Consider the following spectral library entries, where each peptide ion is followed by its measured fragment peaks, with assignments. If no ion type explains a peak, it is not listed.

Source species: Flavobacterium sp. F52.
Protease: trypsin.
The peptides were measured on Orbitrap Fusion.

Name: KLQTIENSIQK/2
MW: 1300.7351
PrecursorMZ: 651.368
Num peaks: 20
257.161 8 y2-H2O+
370.243 8 b3+
449.239 6 b8-NH3++
457.749 9 b8++
471.291 5 b4+
521.779 9 y9-H2O++
569.314 5 b10-H2O++
569.801 4 b10-NH3++
584.372 8 b5+
589.329 12 y5+
642.371 18 parent-H2O++
642.854 100 parent-NH3++
700.357 7 y6-H2O+
718.375 26 y6+
831.455 25 y7+
914.491 30 b8+
932.502 24 y8+
1027.575 11 b9+
1060.559 19 y9+
1173.640 8 y10+
Assignment confidence: 90%

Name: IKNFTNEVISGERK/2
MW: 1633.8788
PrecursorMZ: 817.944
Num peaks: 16
303.214 10 y2+
390.214 9 internal-KNF
414.247 10 y3-H2O+
576.305 40 y5+
631.828 12 y11-NH3++
689.389 29 y6+
697.352 78 y12++
701.359 14 b6-NH3+
744.893 30 b13++
761.404 60 y13++
808.940 63 parent-H2O++
809.433 100 parent-NH3++
929.477 10 b8-NH3+
946.501 9 b8+
1031.542 13 y9+
1279.659 16 y11+
Assignment confidence: 99%

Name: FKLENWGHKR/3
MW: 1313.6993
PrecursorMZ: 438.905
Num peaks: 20
347.187 2 y8+++
389.253 6 b3+
389.883 16 y9+++
390.697 2 y6-NH3++
399.209 6 y6++
432.901 3 parent-H2O+++
433.232 7 parent-NH3+++
454.725 8 y7-H2O++
455.215 3 y7-NH3++
463.731 21 y7++
497.292 25 y4+
511.758 5 y8-NH3++
520.273 100 y8++
570.798 2 b9++
575.320 3 y9-H2O++
575.806 4 y9-NH3++
584.320 58 y9++
683.373 13 y5+
797.413 20 y6+
926.454 10 y7+
Assignment confidence: 99%